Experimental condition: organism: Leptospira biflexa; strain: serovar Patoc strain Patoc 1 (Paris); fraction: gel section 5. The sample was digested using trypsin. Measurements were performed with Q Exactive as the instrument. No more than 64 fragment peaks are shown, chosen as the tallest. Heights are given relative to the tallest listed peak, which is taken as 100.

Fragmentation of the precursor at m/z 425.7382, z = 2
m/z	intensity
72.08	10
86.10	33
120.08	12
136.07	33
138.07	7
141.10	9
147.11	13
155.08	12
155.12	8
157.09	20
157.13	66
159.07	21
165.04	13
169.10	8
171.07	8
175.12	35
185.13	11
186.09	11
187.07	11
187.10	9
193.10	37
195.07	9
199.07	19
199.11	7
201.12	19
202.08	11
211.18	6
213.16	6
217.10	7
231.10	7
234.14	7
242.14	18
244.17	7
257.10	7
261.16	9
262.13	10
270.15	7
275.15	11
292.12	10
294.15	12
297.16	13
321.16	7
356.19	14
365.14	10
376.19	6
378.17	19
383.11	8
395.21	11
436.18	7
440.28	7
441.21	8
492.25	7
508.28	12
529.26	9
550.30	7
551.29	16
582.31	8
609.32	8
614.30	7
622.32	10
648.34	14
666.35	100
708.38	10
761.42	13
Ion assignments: 86.10 -> Imm-L/I; 136.07 -> Imm-Y; 157.13 -> a2; 175.12 -> y1; 185.13 -> b2; 242.14 -> b3; 321.16 -> y2-NH3; 378.17 -> y3-NH3; 395.21 -> y3; 508.28 -> y4; 609.32 -> y5; 648.34 -> y6-H2O; 666.35 -> y6; 761.42 -> y7-H2O
Peptide call: AIGTIGYR
How sure: 0.98
PTMs: none
Molecular formula: C38H63N11O11
Error: -10.6 ppm
Intensity explained: 42%
Backbone bonds with an ion: 5 of 7
Residues the ladder does not order: A1-I2, G6-Y7